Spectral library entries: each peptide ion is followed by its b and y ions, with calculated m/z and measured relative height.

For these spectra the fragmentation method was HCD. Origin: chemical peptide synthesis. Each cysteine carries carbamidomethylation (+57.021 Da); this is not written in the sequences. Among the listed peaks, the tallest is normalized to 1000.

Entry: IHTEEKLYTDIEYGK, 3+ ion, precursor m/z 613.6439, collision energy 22
251.150, 250 <b2>; 352.198, 10 <b3>; 367.198, 40 <y3>
426.235, 40 <b7^2+>; 494.735, 20 <y8^2+>; 496.240, 10 <y4>
507.766, 60 <b8^2+>; 551.277, 20 <y9^2+>; 558.290, 20 <b9^2+>
609.324, 50 <y5>; 610.283, 10 <b5>; 615.804, 50 <b10^2+>
672.346, 20 <b11^2+>; 679.846, 70 <y11^2+>; 724.351, 20 <y6>
736.867, 50 <b12^2+>; 738.378, 40 <b6>; 744.367, 50 <y12^2+>
794.891, 1000 <y13^2+>; 825.399, 90 <y7>; 846.909, 20 <b14^2+>
863.420, 40 <y14^2+>; 988.462, 70 <y8>; 1101.546, 20 <y9>

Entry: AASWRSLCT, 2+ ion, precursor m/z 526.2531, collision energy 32
120.066, 240 <y1>; 143.081, 370 <b2>; 230.114, 60 <b3>
280.096, 320 <y2>; 393.180, 20 <y3>; 466.724, 20 <b8^2+>
572.294, 90 <b5>; 636.313, 190 <y5>; 659.326, 130 <b6>
772.410, 390 <b7>; 822.393, 280 <y6>; 909.425, 1000 <y7>
932.441, 110 <b8>; 980.462, 110 <y8>

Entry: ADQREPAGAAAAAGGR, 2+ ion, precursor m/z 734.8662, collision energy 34
175.119, 30 <y1>; 360.199, 10 <y4>; 431.236, 20 <y5>
448.715, 10 <b9^2+>; 471.231, 30 <b4>; 484.233, 30 <b10^2+>
502.273, 20 <y6>; 519.752, 30 <b11^2+>; 573.310, 20 <y7>
577.805, 10 <y13^2+>; 600.274, 30 <b5>; 641.834, 1000 <y14^2+>
701.369, 40 <y9>; 772.406, 20 <y10>; 869.459, 210 <y11>
896.422, 10 <b9>; 998.501, 60 <y12>; 1038.496, 20 <b11>
1109.533, 20 <b12>; 1180.571, 10 <b13>

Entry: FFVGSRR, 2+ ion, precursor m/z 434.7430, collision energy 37
175.119, 1000 <y1>; 287.675, 120 <y5^2+>; 295.144, 180 <b2>
361.209, 160 <y6^2+>; 418.252, 110 <y3>; 475.274, 120 <y4>
574.342, 160 <y5>

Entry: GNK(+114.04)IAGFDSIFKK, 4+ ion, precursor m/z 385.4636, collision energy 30
147.113, 330 <y1>; 172.072, 220 <b2>; 207.608, 130 <b3^2+>
275.208, 240 <y2>; 311.700, 40 <y5^2+>; 369.213, 80 <y6^2+>
414.210, 1000 <b3>; 422.276, 410 <y3>; 442.747, 290 <y7^2+>
471.258, 440 <y8^2+>; 506.777, 270 <y9^2+>; 527.294, 110 <b4>
535.360, 150 <y4>; 622.392, 390 <y5>; 655.352, 50 <b6>
737.419, 750 <y6>; 884.488, 100 <y7>; 941.509, 180 <y8>
1012.546, 50 <y9>

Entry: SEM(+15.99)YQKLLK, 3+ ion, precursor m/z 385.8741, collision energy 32
147.113, 1000 <y1>; 217.082, 270 <b2>; 251.192, 20 <y4^2+>
260.197, 560 <y2>; 364.117, 130 <b3>; 373.281, 330 <y3>
396.753, 130 <y6^2+>; 470.270, 120 <y7^2+>; 501.376, 280 <y4>
527.181, 30 <b4>; 534.792, 10 <y8^2+>; 629.434, 180 <y5>
655.239, 10 <b5>; 792.498, 190 <y6>

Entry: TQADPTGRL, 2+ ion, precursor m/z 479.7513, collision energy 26
132.102, 20 <y1>; 230.114, 640 <b2>; 272.166, 50 <y5^2+>
301.151, 120 <b3>; 345.224, 20 <y3>; 416.178, 130 <b4>
429.227, 30 <y8^2+>; 446.272, 20 <y4>; 543.325, 820 <y5>
658.352, 260 <y6>; 729.389, 1000 <y7>; 857.448, 10 <y8>

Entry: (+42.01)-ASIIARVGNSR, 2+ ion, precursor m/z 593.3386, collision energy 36
175.119, 510 <y1>; 201.087, 340 <b2>; 262.151, 250 <y2>
314.171, 1000 <b3>; 344.696, 40 <y6^2+>; 376.194, 70 <y3>
380.215, 80 <y7^2+>; 427.255, 350 <b4>; 433.215, 370 <y4>
436.757, 130 <y8^2+>; 493.299, 100 <y9^2+>; 498.292, 70 <b5>
532.284, 480 <y5>; 536.815, 140 <y10^2+>; 654.393, 180 <b6>
688.385, 20 <y6>; 753.462, 70 <b7>; 759.422, 70 <y7>
810.483, 60 <b8>; 872.506, 50 <y8>; 924.526, 130 <b9>
1011.558, 170 <b10>

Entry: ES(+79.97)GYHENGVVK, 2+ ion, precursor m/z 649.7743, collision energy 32
147.113, 1000 <y1>; 246.181, 760 <y2>; 345.250, 40 <y3>
391.711, 520 <y7^2+>; 402.271, 100 <y4>; 473.243, 90 <y8^2+>
501.754, 130 <y9^2+>; 516.314, 230 <y5>; 645.357, 510 <y6>
782.416, 390 <y7>; 945.479, 60 <y8>; 1002.500, 50 <y9>

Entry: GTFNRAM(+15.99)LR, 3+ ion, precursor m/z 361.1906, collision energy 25
159.076, 70 <b2>; 175.119, 20 <y1>; 288.203, 10 <y2>
331.692, 20 <y5^2+>; 388.713, 310 <y6^2+>; 435.238, 10 <y3>
462.248, 1000 <y7^2+>; 506.276, 10 <y4>; 512.771, 10 <y8^2+>

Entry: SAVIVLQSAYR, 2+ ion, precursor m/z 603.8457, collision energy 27
159.076, 160 <b2>; 175.119, 60 <y1>; 258.145, 690 <b3>
338.182, 90 <y2>; 369.201, 20 <y6^2+>; 371.229, 400 <b4>
409.219, 70 <y3>; 418.735, 30 <y7^2+>; 470.297, 240 <b5>
475.277, 50 <y8^2+>; 496.251, 250 <y4>; 524.811, 30 <y9^2+>
583.381, 60 <b6>; 624.310, 500 <y5>; 737.394, 880 <y6>
836.462, 1000 <y7>; 949.547, 620 <y8>; 1048.615, 70 <y9>

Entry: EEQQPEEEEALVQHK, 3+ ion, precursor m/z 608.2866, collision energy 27
147.113, 10 <y1>; 259.092, 30 <b2>; 284.172, 20 <y2>
387.151, 20 <b3>; 412.230, 20 <y3>; 477.256, 10 <y8^2+>
511.299, 40 <y4>; 515.210, 20 <b4>; 541.777, 20 <y9^2+>
606.299, 30 <y10^2+>; 624.383, 20 <y5>; 654.825, 1000 <y11^2+>
695.420, 40 <y6>; 718.854, 50 <y12^2+>; 782.884, 30 <y13^2+>
824.462, 30 <y7>; 953.505, 20 <y8>; 1082.548, 30 <y9>
1308.643, 20 <y11>

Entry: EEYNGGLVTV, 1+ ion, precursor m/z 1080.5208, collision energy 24
536.199, 60 <b4>; 545.329, 90 <y6>; 650.242, 100 <b6>
659.372, 90 <y7>; 763.326, 570 <b7>; 822.436, 110 <y8>
862.394, 1000 <b8>; 963.442, 340 <b9>

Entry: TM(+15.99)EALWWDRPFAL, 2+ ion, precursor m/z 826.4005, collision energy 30
132.102, 40 <y1>; 203.139, 20 <y2>; 249.090, 530 <b2>
378.133, 460 <b3>; 447.260, 100 <y4>; 449.170, 580 <b4>
562.254, 170 <b5>; 603.361, 260 <y5>; 718.388, 320 <y6>
748.333, 70 <b6>; 904.468, 860 <y7>; 934.413, 20 <b7>
1090.547, 1000 <y8>; 1203.631, 420 <y9>; 1205.541, 70 <b9>
1274.668, 260 <y10>; 1403.711, 350 <y11>